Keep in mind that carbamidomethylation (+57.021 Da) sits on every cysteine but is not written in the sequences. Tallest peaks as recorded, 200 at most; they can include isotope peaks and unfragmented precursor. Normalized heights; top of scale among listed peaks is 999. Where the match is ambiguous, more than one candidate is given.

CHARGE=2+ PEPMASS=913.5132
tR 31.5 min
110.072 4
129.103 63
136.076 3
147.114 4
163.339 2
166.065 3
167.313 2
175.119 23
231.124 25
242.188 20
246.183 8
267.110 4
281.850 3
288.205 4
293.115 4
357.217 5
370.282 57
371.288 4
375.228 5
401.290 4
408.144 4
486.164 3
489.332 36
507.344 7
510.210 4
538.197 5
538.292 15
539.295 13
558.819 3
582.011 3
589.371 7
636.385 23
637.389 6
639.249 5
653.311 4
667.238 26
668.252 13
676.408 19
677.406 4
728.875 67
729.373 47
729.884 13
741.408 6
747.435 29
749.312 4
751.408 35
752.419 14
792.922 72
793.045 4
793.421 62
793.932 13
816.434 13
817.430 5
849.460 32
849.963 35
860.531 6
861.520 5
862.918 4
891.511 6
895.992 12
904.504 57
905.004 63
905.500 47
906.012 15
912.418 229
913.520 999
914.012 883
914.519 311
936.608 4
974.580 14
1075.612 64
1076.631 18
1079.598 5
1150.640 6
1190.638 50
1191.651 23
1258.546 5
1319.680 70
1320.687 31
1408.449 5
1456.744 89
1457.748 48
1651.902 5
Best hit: KLKHEDTNLASSTIIR, uncertain; or KLKHEDTNLASSTLLR, uncertain
Measured neutral mass: 1825.012 Da
Explained peaks, assuming the first:
imm H 110.072
y1 175.119
b2 242.188
int(HE) 267.110
y2 288.205
b3 370.282
b3 isotope 371.288
y3 401.290
b4-H2O 489.332
b4 507.344
y5 589.371
b5 636.385
b5 isotope 637.389
y6 676.408
y6 isotope 677.406
y13++ 728.875
y13++ isotope 729.373
y7 747.435
b6 751.408
y14++ 792.922
y14++ isotope 793.421
y15++ 849.460
y15++ isotope 849.963
y8 860.531
p-H2O++ 904.504
p-H2O++ isotope 905.004
p-H2O++ 2nd isotope 905.500
y9 974.580
y10 1075.612
b9 1079.598
b10 1150.640
y11 1190.638
y11 isotope 1191.651
y12 1319.680
y12 isotope 1320.687
y13 1456.744
y13 isotope 1457.748
b15 1651.902

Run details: The biological material was derived from Homo sapiens. Frag. method: HCD.